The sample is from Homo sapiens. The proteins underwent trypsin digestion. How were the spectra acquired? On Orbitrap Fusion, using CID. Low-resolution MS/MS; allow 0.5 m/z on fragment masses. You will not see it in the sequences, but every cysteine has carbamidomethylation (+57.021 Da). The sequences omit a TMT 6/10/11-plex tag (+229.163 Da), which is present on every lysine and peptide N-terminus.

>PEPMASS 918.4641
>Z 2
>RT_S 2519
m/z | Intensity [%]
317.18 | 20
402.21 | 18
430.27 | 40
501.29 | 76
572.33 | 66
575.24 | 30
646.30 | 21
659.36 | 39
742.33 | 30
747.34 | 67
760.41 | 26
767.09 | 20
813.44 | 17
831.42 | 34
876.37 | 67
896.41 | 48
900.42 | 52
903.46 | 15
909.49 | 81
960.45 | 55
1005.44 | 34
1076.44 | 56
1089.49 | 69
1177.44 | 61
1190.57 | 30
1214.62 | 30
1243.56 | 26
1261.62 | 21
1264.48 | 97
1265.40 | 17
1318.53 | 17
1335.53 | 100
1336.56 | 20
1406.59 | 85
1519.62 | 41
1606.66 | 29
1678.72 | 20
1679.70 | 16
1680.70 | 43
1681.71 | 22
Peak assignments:
575.24,y6
646.30,y7 +A
747.34,y8 +T
876.37,y9 +E
1005.44,y10 +E
1076.44,y11 +A
1177.44,y12 +T
1264.48,y13 +S
1335.53,y14 +A
1406.59,y15 +A
1519.62,y16 +L
317.18,b1 +S
430.27,b2 +L
501.29,b3 +A
572.33,b4 +A
659.36,b5 +S
760.41,b6 +T
831.42,b7 +A
960.45,b8 +E
1089.49,b9 +E
1190.57,b10 +T
1261.62,b11 +A
742.33,b6-H2O
813.44,b7-H2O
1243.56,b11-H2O
402.21,a2
1318.53,b12 or y14-NH3
909.49,p-H2O++
1265.40,y13 M+1
1336.56,y14 M+1
Putative peptide: SLAASTAEETAGSAQGR
Posterior probability: 99%
Elemental formula: C71[13C]4H127N22[15N]O30; Theoretical neutral mass: 1834.9224 Da; Error: -4.8 ppm; Share of listed intensity explained: 82%; Taxon: Homo sapiens; Order taken from the database: G12-R17